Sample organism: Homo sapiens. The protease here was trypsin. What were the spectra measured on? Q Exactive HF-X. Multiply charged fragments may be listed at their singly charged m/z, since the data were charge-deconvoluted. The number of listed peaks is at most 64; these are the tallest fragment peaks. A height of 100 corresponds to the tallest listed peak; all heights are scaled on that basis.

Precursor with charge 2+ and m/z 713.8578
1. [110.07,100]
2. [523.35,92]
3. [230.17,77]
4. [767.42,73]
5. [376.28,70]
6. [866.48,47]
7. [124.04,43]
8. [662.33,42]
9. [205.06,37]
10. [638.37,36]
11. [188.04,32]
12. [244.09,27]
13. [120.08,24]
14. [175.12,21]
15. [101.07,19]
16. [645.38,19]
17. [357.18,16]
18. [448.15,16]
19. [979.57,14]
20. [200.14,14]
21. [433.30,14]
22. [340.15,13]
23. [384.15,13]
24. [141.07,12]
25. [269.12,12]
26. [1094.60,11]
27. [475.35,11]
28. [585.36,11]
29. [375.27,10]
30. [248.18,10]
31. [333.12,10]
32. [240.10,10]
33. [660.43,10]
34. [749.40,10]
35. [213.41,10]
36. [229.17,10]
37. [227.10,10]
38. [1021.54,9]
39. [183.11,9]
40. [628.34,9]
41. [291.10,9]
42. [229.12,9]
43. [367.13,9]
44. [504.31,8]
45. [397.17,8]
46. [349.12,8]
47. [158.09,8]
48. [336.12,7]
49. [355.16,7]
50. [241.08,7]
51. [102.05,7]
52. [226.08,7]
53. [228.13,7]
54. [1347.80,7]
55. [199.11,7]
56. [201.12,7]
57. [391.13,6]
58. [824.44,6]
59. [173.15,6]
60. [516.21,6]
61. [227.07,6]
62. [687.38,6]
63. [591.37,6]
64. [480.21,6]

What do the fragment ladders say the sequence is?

Converting the precursor at m/z 713.8578 (2+) to neutral mass gives 1425.701 Da.

y series, C-terminal residue first, counted from water plus a proton (19.018):
y1 376.28: +357.26 = K(+229.16)
y2 523.35: +147.07 = F
y3 638.37: +115.02 = D
y4 767.42: +129.05 = E
y5 866.48: +99.06 = V
y6 979.57: +113.09 = L/I
y7 1094.60: +115.03 = D
Delta (MH+ - last y): 332.11 = unidentified residues

The b ladder begins at 1.007 (a proton) and is read from the N-terminus:
b2 205.06: +204.05 = a mass that would fit G + M(+15.99)
b3 333.12: +128.06 = Q
b4 448.15: +115.03 = D

Result: <204.05>QDLVEDFK(+229.16), incomplete where a mass is shown. Any L could be I.

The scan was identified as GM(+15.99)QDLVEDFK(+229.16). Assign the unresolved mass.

204.05 Da is GM(+15.99), whose residues add up to 204.057.
Total: 1425.701 Da calculated, 1425.701 Da from the precursor.

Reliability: 99%
Annotated peaks: y1 (376.28), y2 (523.35), y3 (638.37), y4 (767.42), y5 (866.48), y6 (979.57), y7 (1094.60), b2 (205.06), b3 (333.12), b4 (448.15), y4-18 (749.40), b2-64 (141.07), b3-64 (269.12), b4-64 (384.15), int(QDL) (357.18), int(M(+15.99)QD) (391.13), imm. Q (101.07), imm. E (102.05), imm. F (120.08), intact tag (230.17)